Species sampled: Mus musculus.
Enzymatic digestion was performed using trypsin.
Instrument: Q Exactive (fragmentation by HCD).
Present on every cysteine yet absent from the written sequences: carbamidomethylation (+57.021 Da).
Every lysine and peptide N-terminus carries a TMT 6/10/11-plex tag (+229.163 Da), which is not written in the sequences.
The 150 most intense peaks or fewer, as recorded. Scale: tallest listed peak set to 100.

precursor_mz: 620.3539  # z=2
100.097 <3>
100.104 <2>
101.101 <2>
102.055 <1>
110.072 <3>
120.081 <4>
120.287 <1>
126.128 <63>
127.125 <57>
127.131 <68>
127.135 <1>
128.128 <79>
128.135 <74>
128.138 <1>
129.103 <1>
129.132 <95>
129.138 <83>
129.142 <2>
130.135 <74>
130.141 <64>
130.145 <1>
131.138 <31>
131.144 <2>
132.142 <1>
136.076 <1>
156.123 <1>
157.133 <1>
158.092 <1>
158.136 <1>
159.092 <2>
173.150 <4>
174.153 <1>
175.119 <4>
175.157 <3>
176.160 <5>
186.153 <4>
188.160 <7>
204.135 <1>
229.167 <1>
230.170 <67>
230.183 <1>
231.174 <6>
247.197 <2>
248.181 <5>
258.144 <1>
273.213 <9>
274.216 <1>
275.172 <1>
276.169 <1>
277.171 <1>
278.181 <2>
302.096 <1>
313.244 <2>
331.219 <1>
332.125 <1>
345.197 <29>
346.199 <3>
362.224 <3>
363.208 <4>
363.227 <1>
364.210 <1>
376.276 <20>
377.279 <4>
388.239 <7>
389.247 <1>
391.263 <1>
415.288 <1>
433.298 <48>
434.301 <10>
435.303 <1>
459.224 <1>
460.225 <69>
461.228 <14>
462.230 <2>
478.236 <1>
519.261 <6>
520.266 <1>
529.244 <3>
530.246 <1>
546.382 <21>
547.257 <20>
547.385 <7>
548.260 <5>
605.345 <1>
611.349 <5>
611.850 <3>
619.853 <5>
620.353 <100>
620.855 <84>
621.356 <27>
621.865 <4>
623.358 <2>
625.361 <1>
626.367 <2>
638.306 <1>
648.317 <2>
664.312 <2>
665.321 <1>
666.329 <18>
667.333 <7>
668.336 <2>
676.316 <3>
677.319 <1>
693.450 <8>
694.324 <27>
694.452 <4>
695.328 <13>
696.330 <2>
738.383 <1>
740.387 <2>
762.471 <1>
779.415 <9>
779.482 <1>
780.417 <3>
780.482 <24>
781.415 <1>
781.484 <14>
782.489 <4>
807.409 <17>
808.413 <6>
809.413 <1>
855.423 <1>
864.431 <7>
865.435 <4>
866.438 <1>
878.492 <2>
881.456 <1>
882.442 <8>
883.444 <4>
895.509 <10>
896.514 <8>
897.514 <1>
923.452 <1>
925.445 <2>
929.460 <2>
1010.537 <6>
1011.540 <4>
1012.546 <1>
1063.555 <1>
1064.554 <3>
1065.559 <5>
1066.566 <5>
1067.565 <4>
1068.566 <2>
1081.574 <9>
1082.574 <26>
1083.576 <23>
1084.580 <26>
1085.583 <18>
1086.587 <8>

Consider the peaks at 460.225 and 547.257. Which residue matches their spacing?
Difference 87.032, in line with serine (S) (residue mass 87.032).

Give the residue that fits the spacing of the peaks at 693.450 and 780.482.
The separation is 87.032, consistent with serine (S) at residue mass 87.032.

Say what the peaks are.
376.276 y(1)+
433.298 y(2)+
546.382 y(3)+
693.450 y(4)+
780.482 y(5)+
895.509 y(6)+
345.197 b(1)+
460.225 b(2)+
547.257 b(3)+
694.324 b(4)+
807.409 b(5)+
864.431 b(6)+
415.288 y(2)-H2O+
762.471 y(5)-H2O+
529.244 b(3)-H2O+
676.316 b(4)-H2O+
519.261 a(3)+
666.329 a(4)+
779.415 a(5)+
611.349 p-H2O++
620.353 p++
120.081 immonium F
230.170 intact tag
126.128 tag reporter
127.125 tag reporter
127.131 tag reporter
127.135 tag reporter
128.128 tag reporter
128.135 tag reporter
128.138 tag reporter
129.132 tag reporter
129.138 tag reporter
129.142 tag reporter
130.135 tag reporter
130.141 tag reporter
130.145 tag reporter
131.138 tag reporter
131.144 tag reporter
132.142 tag reporter M+1
231.174 intact tag M+1
346.199 b(1)+ M+1
377.279 y(1)+ M+1
434.301 y(2)+ M+1
435.303 y(2)+ M+2
461.228 b(2)+ M+1
462.230 b(2)+ M+2
520.266 a(3)+ M+1
530.246 b(3)-H2O+ M+1
547.385 y(3)+ M+1
548.260 b(3)+ M+1
611.850 p-H2O++ M+1
620.855 p++ M+1
621.356 p++ M+2
667.333 a(4)+ M+1
668.336 a(4)+ M+2
677.319 b(4)-H2O+ M+1
694.452 y(4)+ M+1
695.328 b(4)+ M+1
696.330 b(4)+ M+2
780.417 a(5)+ M+1
781.415 a(5)+ M+2
781.484 y(5)+ M+1
782.489 y(5)+ M+2
808.413 b(5)+ M+1
809.413 b(5)+ M+2
865.435 b(6)+ M+1
866.438 b(6)+ M+2
896.514 y(6)+ M+1
897.514 y(6)+ M+2

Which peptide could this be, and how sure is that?
DDSFLGK
Est. probability: 99%

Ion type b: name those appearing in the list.
b1, b2, b3, b4, b5 and b6.